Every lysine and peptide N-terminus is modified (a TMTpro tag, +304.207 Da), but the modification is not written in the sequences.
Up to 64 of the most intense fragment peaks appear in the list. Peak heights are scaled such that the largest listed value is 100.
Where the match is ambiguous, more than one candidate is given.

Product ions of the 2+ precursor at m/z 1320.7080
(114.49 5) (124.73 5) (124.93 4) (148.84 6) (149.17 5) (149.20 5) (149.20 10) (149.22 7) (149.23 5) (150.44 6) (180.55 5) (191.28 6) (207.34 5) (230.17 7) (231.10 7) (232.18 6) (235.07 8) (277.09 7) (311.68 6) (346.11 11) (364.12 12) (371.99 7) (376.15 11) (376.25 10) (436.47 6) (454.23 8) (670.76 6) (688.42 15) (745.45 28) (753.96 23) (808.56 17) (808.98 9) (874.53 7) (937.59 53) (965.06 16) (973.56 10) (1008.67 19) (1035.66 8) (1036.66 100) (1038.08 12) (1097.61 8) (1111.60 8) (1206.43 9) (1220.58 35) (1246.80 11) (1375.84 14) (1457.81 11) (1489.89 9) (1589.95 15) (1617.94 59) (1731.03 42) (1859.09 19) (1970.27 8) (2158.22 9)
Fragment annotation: 1036.66: b4; 1617.94: b9; 937.59: b3; 1731.03: b10; 1008.67: a4; 1859.09: b11; 808.56: b2; 965.06: b12-NH3^2; 1589.95: a9; 1375.84: b7; 1038.08: b13-H2O^2; 364.12: int. SM(+15.99)E; 1246.80: b6; 346.11: int. SM(+15.99)E-H2O; 376.15: int. M(+15.99)EV; 973.56: b12^2; 376.25: b1; 1489.89: b8; 1111.60: b14^2; 454.23: int. PLEN; 235.07: int. SM(+15.99); 277.09: int. M(+15.99)E; 231.10: int. TE
Interpretation: AKEVPLENQLQSM(+15.99)EVTEA
Assignment confidence: firm, 99%
Other contenders: n/a
Mods: oxidation on M13 | Molecular formula: C101[13C]14H192N24[15N]4O39S | Share of listed intensity explained: 63% | Protein's organism: Mus musculus | Residues the ladder does not order: P5-L6, M13-E14, V15-A18

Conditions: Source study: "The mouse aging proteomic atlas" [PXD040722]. The biological source of the sample is Mus musculus. Conditions of this sample: strain: C57BL/6J; genotype: wild type; mixed in run: ages 6, 15, 24 and 30 months. Proteolytic enzyme: trypsin. Run on Orbitrap Fusion Lumos.